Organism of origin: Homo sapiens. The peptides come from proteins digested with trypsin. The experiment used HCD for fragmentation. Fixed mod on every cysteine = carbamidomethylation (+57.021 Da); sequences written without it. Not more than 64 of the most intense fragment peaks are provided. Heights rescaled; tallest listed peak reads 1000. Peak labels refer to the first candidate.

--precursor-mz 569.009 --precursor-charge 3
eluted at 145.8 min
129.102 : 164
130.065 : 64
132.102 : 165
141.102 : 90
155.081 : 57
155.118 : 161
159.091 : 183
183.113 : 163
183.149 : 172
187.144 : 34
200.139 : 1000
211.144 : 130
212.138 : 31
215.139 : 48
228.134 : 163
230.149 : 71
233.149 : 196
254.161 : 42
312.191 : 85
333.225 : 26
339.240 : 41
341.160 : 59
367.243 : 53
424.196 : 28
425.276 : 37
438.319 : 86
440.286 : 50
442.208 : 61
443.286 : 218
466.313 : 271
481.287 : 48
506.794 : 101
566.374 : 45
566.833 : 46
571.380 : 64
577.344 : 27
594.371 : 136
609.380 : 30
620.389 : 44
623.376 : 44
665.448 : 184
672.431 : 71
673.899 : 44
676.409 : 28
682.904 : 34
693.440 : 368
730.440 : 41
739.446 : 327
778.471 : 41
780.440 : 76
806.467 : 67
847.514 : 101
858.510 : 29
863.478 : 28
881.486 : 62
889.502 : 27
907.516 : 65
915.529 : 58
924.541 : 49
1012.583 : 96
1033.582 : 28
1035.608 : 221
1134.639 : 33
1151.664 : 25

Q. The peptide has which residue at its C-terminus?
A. Leucine or isoleucine (L/I).

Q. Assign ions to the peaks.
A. 132.102 = y1, 155.081 = internal-PG, 159.091 = imm W, 183.149 = internal-IP-CO, 200.139 = a2, 211.144 = internal-IP, 212.138 = internal-TK-H2O, 215.139 = y2-H2O, 228.134 = b2, 230.149 = internal-TK, 233.149 = y2, 254.161 = internal-PR, 312.191 = internal-PIT, 339.240 = internal-KPI, 341.160 = internal-PGW, 367.243 = internal-IPR, 425.276 = y4-H2O, 440.286 = internal-TKPI, 442.208 = internal-PGWT, 443.286 = y4, 466.313 = internal-PRLV, 481.287 = b4, 506.794 = y9(2+), 566.374 = a5, 571.380 = y5, 577.344 = b5-NH3, 594.371 = b5, 620.389 = internal-PRLVPG, 665.448 = a6, 672.431 = y6, 676.409 = b6-NH3, 693.440 = b6, 730.440 = y13-H2O(2+), 739.446 = y13(2+), 847.514 = b8, 858.510 = y7, 915.529 = y8, 1012.583 = y9, 1134.639 = b10

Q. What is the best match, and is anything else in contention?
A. NIPRLVPGWTKPITI [99%]

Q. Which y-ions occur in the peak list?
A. y1, y2, y4, y5, y6, y7, y8, y9 and y13.

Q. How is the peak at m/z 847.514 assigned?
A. The peak at m/z 847.514 comes from b8, that is, the first 8 residues (NIPRLVPG), charge 1+.